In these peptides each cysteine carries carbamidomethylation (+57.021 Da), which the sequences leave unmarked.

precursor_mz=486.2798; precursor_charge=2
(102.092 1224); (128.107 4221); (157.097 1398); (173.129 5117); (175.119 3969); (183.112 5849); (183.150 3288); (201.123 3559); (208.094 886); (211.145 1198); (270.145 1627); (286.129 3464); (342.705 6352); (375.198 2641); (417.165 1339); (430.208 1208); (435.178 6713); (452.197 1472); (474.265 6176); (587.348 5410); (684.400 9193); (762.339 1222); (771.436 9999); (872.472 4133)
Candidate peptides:
1. VTSPLVAER (high, 99%)
Modifications: none
Chemical formula: C42H74N12O14
Calculated mass: 970.5447 Da
Precursor error: +0.3 ppm
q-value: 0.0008
Observed mass: 970.545 Da
Peak identities:
(102.092 1224) <?>; (128.107 4221) <?>; (157.097 1398) <?>; (173.129 5117) <a2>; (175.119 3969) <y1>; (183.112 5849) <b2-H2O>; (183.150 3288) <int(PL-CO)>; (201.123 3559) <b2>; (208.094 886) <?>; (211.145 1198) <int(PL)>; (270.145 1627) <b3-H2O>; (286.129 3464) <?>; (342.705 6352) <y6^2>; (375.198 2641) <y3>; (417.165 1339) <?>; (430.208 1208) <?>; (435.178 6713) <?>; (452.197 1472) <?>; (474.265 6176) <y4>; (587.348 5410) <y5>; (684.400 9193) <y6>; (762.339 1222) <?>; (771.436 9999) <y7>; (872.472 4133) <y8>

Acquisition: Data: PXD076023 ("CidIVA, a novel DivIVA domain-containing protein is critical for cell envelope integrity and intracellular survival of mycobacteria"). Experimental condition: organism: Mycobacterium smegmatis; material: cell lysate immunoprecipitate; treatment: anti-FLAG pull-down; time: 12 h growth. The digest was prepared with trypsin. Note that the data were acquired on orbitrap with HCD fragmentation.